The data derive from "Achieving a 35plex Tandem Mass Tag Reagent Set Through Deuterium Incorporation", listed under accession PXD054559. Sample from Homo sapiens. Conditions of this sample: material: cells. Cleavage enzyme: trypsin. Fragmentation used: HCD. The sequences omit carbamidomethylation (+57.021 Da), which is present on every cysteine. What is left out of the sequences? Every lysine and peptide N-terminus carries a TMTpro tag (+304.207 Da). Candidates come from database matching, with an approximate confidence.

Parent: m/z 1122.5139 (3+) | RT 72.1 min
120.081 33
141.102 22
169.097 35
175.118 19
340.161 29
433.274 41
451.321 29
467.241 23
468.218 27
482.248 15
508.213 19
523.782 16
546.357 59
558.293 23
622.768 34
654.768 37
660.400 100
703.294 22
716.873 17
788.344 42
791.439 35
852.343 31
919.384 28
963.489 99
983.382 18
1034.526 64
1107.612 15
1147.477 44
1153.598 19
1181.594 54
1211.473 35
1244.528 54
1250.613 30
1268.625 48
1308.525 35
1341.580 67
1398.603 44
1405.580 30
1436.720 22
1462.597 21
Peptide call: GAINMGDAFSPAPAGNQGPPPMMGMNM(+15.99)NNR [uncertain, 55%]; GAINMGDAFSPAPAGNQGPPPMMGM(+15.99)NMNNR [uncertain, 40%]
Localization is not certain.
Protein match: Paraspeckle component 1 (PSPC1, Q8WXF1)
Species: Homo sapiens
Neutral mass: 3364.520 Da
Fragment assignments for the first candidate:
120.081 33 Imm-F
141.102 22 internal PA-CO
169.097 35 internal PA
175.118 19 y(1)
340.161 29 internal PAGN
433.274 41 b(2)
451.321 29 n/a
467.241 23 n/a
468.218 27 internal PAGNQ
482.248 15 n/a
508.213 19 n/a
523.782 16 n/a
546.357 59 b(3)
558.293 23 n/a
622.768 34 y(11)-CH4SO^2
654.768 37 y(11)^2
660.400 100 b(4)
703.294 22 y(12)^2
716.873 17 n/a
788.344 42 y(7)-CH4SO
791.439 35 b(5)
852.343 31 y(7)
919.384 28 y(8)-CH4SO
963.489 99 b(7)
983.382 18 y(8)
1034.526 64 b(8)
1107.612 15 n/a
1147.477 44 y(10)-CH4SO
1153.598 19 a(9)
1181.594 54 b(9)
1211.473 35 y(10)
1244.528 54 y(11)-CH4SO
1250.613 30 b(10)-H2O
1268.625 48 b(10)
1308.525 35 y(11)
1341.580 67 y(12)-CH4SO
1398.603 44 y(13)-CH4SO
1405.580 30 y(12)
1436.720 22 b(12)
1462.597 21 y(13)